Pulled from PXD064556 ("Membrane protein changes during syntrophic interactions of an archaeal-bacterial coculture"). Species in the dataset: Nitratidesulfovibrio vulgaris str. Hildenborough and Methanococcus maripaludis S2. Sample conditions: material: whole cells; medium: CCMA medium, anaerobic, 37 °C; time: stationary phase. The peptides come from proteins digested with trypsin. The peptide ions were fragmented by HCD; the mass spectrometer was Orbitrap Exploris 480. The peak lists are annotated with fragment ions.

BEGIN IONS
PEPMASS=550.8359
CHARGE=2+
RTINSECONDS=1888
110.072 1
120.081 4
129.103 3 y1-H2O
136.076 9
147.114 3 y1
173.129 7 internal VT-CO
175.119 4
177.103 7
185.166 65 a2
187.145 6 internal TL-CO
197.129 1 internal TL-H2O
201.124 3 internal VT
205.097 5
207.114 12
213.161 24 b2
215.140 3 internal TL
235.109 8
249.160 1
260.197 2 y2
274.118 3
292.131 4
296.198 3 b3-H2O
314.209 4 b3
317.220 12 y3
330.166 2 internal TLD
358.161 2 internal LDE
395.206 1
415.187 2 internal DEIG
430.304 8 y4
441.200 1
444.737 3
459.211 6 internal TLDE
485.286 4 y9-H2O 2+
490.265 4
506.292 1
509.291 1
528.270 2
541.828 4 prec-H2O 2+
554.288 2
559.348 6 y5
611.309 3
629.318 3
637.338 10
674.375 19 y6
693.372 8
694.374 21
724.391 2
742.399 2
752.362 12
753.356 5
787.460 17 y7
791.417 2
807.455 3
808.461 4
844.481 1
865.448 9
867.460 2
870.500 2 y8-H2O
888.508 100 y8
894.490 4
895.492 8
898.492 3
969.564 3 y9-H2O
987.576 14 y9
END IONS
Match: IVTLDEIGLK
Match confidence: high, 99%
PTMs: none
Calculated monoisotopic mass: 1099.6489 Da
Matched intensity: 65%
Cleavages seen: 9 of 9
Protein's organism: Methanococcus maripaludis
Precursor neutral mass: 1099.657 Da